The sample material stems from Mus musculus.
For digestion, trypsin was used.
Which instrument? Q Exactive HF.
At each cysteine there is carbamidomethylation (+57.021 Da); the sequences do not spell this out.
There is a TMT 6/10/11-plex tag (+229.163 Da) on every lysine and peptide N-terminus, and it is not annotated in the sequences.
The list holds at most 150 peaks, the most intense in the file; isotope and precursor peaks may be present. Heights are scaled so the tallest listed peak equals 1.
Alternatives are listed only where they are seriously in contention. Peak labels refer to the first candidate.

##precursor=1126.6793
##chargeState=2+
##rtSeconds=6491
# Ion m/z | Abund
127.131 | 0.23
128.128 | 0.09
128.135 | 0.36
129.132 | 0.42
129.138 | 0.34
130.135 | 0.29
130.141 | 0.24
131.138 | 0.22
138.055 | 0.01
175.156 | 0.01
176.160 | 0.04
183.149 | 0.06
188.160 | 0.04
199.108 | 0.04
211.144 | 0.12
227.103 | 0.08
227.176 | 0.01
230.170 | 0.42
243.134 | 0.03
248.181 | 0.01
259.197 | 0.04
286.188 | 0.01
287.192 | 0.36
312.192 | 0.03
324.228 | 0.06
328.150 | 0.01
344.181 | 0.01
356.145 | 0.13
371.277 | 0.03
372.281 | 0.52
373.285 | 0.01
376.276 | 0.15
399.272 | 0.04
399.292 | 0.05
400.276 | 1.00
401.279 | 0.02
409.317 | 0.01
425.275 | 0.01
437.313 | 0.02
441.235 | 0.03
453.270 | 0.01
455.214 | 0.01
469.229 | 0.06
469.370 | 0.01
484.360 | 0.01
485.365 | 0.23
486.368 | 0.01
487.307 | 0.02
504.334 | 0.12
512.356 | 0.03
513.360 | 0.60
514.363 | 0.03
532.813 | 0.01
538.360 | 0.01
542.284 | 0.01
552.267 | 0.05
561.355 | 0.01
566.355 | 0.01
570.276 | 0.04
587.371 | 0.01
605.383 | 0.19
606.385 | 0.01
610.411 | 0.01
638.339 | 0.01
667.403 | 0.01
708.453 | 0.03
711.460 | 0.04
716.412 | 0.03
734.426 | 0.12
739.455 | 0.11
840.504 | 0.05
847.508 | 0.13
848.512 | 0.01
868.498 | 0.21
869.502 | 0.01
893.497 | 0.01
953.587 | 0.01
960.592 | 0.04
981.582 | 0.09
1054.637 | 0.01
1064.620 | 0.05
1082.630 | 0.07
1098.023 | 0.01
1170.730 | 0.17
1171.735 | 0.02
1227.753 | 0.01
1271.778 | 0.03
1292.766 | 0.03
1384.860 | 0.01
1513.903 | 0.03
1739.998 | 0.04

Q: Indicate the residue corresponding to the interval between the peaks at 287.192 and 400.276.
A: Taking the difference yields 113.084, in agreement with leucine or isoleucine (L/I), residue mass 113.084.

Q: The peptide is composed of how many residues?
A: Residue count: 16.

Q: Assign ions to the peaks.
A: 376.276 -> y1+, 504.334 -> y2+, 605.383 -> y3+, 734.426 -> y4+, 847.508 -> y5+, 960.592 -> y6+, 1170.730 -> y8+, 1271.778 -> y9+, 1384.860 -> y10+, 1513.903 -> y11+, 1739.998 -> y13+, 287.192 -> b1+, 400.276 -> b2+, 513.360 -> b3+, 610.411 -> b4+, 739.455 -> b5+, 868.498 -> b6+, 981.582 -> b7+, 1082.630 -> b8+, 1292.766 -> b10+, 487.307 -> y2-NH3+, 587.371 -> y3-H2O+, 716.412 -> y4-H2O+, 1064.620 -> b8-H2O+, 259.197 -> a1+, 372.281 -> a2+, 485.365 -> a3+, 711.460 -> a5+, 840.504 -> a6+, 953.587 -> a7+, 1054.637 -> a8+, 183.149 -> internal-LP-CO, 199.108 -> internal-TP, 211.144 -> internal-LP, 227.103 -> internal-PE, 227.176 -> internal-LL, 243.134 -> internal-EL, 312.192 -> internal-LTP, 324.228 -> internal-LLP, 344.181 -> internal-ELT, 356.145 -> internal-PEE, 425.275 -> internal-LTPL, 437.313 -> internal-PLIL, 441.235 -> internal-ELTP, 453.270 -> internal-LLPE, 469.229 -> internal-LPEE, 566.355 -> internal-PLILE, 570.276 -> internal-PEELT, 667.403 -> internal-PLILET, 230.170 -> whole tag, 127.131 -> reporter, 128.128 -> reporter, 128.135 -> reporter, 129.132 -> reporter, 129.138 -> reporter, 130.135 -> reporter, 130.141 -> reporter, 131.138 -> reporter, 373.285 -> a2+ isotope, 401.279 -> b2+ isotope, 486.368 -> a3+ isotope, 514.363 -> b3+ isotope, 606.385 -> y3+ isotope, 848.512 -> y5+ isotope, 869.502 -> b6+ isotope, 1171.735 -> y8+ isotope

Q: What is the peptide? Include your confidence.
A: GLLPEELTPLILETQK
Confidence in the match: 0.99
Runners-up: -

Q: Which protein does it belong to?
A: Electron transfer flavoprotein subunit alpha, mitochondrial (Etfa, Q99LC5), residues 86 to 101.

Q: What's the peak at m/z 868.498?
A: m/z 868.498, ion b6+, the first 6 residues (GLLPEE), charge 1+.

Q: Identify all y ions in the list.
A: y1, y2, y3, y4, y5, y6, y8, y9, y10, y11 and y13.